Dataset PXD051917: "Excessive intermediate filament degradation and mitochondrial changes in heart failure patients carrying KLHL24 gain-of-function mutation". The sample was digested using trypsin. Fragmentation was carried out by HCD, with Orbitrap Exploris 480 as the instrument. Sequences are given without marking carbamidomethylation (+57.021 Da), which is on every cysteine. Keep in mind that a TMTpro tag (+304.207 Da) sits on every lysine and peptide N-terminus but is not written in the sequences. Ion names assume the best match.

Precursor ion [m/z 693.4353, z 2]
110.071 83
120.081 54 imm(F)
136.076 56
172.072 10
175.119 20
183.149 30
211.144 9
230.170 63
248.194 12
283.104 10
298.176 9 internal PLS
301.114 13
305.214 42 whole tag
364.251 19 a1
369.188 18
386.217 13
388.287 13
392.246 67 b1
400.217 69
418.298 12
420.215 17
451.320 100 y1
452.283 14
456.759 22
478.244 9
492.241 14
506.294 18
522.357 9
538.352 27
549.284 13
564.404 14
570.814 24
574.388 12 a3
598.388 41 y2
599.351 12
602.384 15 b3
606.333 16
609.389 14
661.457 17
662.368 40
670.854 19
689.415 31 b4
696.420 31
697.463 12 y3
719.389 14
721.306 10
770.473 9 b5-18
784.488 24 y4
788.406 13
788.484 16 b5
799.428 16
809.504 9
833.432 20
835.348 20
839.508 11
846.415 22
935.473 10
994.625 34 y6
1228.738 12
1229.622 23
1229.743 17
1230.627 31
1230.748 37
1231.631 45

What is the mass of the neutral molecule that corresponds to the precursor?
M = (m/z − 1.00728) × 2 = 1384.856 Da.

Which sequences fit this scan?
{"SPLSVFK": 0.99}

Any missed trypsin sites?
None present.

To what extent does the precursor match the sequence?
The m/z calculates to 693.4360, so the error is -1.1 ppm.